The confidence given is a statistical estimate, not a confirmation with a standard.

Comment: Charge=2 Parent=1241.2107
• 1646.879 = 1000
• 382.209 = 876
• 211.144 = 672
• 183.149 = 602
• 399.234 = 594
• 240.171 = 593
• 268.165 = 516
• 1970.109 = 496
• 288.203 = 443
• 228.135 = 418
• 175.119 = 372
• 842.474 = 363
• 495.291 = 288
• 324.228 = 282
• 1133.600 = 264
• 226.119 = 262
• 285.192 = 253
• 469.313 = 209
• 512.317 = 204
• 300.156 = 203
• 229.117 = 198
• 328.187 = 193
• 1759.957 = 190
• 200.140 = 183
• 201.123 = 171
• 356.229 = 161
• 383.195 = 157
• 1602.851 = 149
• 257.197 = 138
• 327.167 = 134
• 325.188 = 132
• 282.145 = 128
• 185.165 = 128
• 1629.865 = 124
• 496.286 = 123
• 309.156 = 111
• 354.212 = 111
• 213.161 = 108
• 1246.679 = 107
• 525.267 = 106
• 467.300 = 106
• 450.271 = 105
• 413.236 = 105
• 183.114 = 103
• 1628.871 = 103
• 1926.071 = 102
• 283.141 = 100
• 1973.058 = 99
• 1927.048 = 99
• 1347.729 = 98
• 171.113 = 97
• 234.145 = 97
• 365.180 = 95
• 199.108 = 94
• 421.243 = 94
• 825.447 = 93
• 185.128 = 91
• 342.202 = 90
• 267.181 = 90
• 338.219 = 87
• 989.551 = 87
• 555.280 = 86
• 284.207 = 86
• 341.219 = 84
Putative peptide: K[+43.0058]LNLPILPTTTIGSFPQTVELR - 90%
Molecular formula: C113H189N29O33
Theoretical neutral mass: 2480.4003 Da
Error: +2.7 ppm
Matched intensity: 76%
Backbone bonds with an ion: 12 of 21
Identified fragments: {"y_1": 175.119, "y_2": 288.203, "y_7": 842.474, "y_8": 989.551, "y_10": 1133.600, "y_11": 1246.679, "y_12": 1347.729, "y_15": 1646.879, "y_16": 1759.957, "y_18": 1970.109, "b_2": 285.192, "b_3": 399.234, "b_4": 512.317, "y_7-NH3": 825.447, "y_15-H2O": 1628.871, "y_15-NH3": 1629.865, "b_2-H2O": 267.181, "b_2-NH3": 268.165, "b_3-NH3": 382.209, "b_4-NH3": 495.291, "a_2": 257.197, "int(IG)": 171.113, "int(TV-H2O)": 183.114, "int(LP-CO)": 183.149, "int(PT)": 199.108, "int(LN-CO)": 200.140, "int(TV)": 201.123, "int(LP)": 211.144, "int(PQ)": 226.119, "int(LN)": 228.135, "int(VE)": 229.117, "int(PTT-H2O)": 282.145, "int(PTT)": 300.156, "int(PQT-H2O)": 309.156, "int(LPI)": 324.228, "int(NLP)": 325.188, "int(PQT)": 327.167, "int(LNL)": 341.219, "int(VEL)": 342.202, "int(PQTVE)": 555.280}

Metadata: The sample was digested using trypsin. How were the ions fragmented? By HCD.